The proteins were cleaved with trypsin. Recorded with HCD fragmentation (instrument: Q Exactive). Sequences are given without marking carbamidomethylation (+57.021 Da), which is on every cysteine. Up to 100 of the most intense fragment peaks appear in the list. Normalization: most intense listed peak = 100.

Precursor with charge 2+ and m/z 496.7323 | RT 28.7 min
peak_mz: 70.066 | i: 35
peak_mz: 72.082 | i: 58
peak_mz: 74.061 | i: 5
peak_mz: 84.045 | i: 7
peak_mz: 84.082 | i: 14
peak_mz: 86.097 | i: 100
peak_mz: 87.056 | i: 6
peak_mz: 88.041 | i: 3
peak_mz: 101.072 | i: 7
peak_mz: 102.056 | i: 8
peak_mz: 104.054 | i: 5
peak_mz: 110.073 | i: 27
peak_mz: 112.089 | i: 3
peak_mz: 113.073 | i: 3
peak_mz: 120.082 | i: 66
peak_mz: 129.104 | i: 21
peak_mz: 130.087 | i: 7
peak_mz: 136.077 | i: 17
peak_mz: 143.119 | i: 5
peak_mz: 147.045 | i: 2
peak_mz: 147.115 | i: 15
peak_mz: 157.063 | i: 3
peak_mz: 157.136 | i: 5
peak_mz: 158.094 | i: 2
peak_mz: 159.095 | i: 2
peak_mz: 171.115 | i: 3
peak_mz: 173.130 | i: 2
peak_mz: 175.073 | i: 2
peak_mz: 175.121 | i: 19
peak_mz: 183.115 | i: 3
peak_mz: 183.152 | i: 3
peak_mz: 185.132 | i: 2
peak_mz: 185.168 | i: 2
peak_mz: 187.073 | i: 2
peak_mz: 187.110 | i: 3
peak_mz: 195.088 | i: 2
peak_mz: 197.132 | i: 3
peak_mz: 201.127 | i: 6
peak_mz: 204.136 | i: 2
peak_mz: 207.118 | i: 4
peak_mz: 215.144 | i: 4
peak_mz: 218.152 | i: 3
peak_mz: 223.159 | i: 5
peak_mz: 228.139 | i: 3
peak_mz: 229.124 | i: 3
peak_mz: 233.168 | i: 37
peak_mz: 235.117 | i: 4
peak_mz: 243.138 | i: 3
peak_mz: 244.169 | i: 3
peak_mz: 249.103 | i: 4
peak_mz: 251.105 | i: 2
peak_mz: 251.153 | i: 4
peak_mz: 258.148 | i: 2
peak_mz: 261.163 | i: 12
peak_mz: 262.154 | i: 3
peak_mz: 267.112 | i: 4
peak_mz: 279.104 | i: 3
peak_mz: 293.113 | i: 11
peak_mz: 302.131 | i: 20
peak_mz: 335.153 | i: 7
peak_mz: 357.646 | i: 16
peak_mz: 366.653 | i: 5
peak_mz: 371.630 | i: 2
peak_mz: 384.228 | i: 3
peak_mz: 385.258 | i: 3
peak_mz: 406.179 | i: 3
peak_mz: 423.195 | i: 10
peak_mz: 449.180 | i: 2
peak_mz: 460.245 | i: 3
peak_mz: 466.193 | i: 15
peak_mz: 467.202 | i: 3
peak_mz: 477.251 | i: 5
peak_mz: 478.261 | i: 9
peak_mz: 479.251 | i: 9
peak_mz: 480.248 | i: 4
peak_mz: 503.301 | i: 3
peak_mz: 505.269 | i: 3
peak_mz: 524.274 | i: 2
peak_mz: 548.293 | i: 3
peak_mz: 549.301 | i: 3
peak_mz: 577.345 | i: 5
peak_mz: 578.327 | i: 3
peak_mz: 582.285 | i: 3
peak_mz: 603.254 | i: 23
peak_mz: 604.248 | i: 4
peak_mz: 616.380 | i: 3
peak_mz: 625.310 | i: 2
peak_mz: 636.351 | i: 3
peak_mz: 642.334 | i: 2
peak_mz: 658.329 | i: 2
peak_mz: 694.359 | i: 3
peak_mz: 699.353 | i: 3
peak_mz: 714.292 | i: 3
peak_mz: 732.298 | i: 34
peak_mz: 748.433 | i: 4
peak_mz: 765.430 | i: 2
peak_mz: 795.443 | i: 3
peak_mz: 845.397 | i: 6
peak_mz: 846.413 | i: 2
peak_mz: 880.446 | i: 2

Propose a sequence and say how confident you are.
1) FLEHMCR | 99%

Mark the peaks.
86.097 [imm. L/I], 120.082 [imm. F], 233.168 [a_2], 732.298 [y_5], 110.073 [imm. H], 603.254 [y_4], 302.131 [y_4++], 175.121 [y_1], 357.646 [y_5-H2O++], 466.193 [y_3], 261.163 [b_2], 423.195 [y_6++], 102.056 [imm. E], 84.045 [imm. E-H2O], 335.153 [y_2], 104.054 [imm. M], 366.653 [y_5++], 267.112 [int. EH], 249.103 [int. EH-H2O], 243.138 [int. LE], 714.292 [y_5-H2O], 112.089 [imm. R-NH3], 158.094 [y_1-NH3]

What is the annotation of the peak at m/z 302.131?
The signal at m/z 302.131 is annotated y_4++: the last 4 residues (HMCR), charge 2+.

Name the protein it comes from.
Pyruvate kinase PKM (PKM, P14618), residues 26 to 32.

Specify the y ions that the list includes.
y1, y2, y3, y4, y5 and y6.

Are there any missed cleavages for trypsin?
No missed sites.